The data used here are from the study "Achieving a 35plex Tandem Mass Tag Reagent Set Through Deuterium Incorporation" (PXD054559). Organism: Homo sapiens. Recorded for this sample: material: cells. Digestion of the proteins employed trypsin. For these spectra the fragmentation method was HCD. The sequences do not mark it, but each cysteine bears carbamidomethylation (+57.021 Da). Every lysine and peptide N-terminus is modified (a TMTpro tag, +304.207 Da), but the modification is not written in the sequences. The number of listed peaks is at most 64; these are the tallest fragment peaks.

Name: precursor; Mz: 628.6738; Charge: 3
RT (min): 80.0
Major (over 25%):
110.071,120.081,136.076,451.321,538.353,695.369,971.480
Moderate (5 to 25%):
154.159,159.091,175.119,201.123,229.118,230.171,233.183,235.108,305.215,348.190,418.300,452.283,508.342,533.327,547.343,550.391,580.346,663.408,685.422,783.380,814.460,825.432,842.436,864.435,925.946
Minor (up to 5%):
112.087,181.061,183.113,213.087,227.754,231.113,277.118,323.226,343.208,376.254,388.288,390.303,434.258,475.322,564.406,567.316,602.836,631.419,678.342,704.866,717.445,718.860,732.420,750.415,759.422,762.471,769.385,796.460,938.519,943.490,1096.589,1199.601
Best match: FQDFEVEFSK
Match confidence: secure
Mods: only the fixed ones
Calculated monoisotopic mass: 1882.9962 Da
Bonds covered: 9 of 9
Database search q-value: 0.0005
From protein: Intermembrane lipid transfer protein VPS13D (VPS13D, Q5THJ4)
Residues: 1647-1656
Species: Homo sapiens
Precursor neutral mass: 1883.000 Da
Residues whose order the peaks leave open: none
Peak assignments: immonium F (120.08); int EV-CO (201.12); int EV (229.12); int FS (235.11); int FE (277.12); intact tag (305.22); y1 (451.32); b1 (452.28); y2 (538.35); b2 (580.35); b3-NH3 (678.34); y3 (685.42); b3 (695.37); y4-H2O (796.46); y4 (814.46); b4 (842.44); a5 (943.49); b5 (971.48); b7 (1199.60)